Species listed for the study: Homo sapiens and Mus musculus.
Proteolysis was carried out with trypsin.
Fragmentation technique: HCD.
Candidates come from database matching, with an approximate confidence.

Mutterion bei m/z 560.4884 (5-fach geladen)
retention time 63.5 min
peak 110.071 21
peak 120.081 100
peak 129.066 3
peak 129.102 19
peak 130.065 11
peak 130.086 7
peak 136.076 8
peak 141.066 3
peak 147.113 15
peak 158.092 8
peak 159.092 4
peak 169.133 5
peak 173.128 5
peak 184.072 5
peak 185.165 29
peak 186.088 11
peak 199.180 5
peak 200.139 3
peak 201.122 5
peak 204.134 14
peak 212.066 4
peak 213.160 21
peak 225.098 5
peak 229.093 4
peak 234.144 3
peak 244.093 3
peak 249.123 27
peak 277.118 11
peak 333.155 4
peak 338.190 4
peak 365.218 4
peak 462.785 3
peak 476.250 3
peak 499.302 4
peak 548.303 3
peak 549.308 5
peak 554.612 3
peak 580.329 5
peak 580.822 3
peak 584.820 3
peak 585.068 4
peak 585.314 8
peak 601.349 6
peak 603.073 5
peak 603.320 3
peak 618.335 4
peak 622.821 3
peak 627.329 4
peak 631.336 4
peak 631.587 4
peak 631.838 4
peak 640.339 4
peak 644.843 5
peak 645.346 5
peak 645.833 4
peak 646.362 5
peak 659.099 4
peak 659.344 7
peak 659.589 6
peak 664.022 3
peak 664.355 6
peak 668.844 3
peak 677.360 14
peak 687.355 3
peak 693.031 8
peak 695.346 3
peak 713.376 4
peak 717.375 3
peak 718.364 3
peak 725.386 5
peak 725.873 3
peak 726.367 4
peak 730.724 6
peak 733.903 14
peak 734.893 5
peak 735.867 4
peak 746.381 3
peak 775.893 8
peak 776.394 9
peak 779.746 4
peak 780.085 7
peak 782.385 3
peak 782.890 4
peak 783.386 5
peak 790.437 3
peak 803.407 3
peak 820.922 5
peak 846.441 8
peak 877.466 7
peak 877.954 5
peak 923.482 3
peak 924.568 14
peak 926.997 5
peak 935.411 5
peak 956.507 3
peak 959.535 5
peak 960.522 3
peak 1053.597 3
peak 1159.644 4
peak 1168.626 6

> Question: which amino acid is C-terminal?
K, that is, lysine.

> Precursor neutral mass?
It is 2797.406 Da, since (m/z − 1.00728) × 5 gives that value.

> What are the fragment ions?
147.113,y1
204.134,y2
338.190,y6++
846.441,y8
959.535,y9
1159.644,y11
580.329,y11++
644.843,y12++
713.376,y13++
820.922,y15++
877.466,y16++
585.314,y16+++
926.997,y17++
618.335,y17+++
664.022,y18+++
693.031,y19+++
730.724,y20+++
779.746,y21+++
277.118,b2
687.355,b12++
746.381,b20+++
129.102,y1-H2O
130.086,y1-NH3
249.123,a2
158.092,internal-NA-CO
173.128,internal-LS-CO
185.165,internal-VI-CO
186.088,internal-NA
201.122,internal-LS
213.160,internal-VI
225.098,internal-SH
244.093,internal-EN
333.155,internal-NAF
110.071,H immonium
120.081,F immonium
645.346,y12++ iso1
664.355,y18+++ iso1
780.085,y21+++ iso1

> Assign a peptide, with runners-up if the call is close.
FENAFLSHVISQHQ(deam)SLLGNIRSDGK (0.95)

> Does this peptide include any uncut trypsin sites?
Cleavage was missed after R21, for a total of 1.

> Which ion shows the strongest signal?
The annotation at m/z 120.081 is F immonium, which stands for the immonium ion of phenylalanine.

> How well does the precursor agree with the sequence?
From the calculated m/z, 560.4902, an error of -3.3 ppm follows.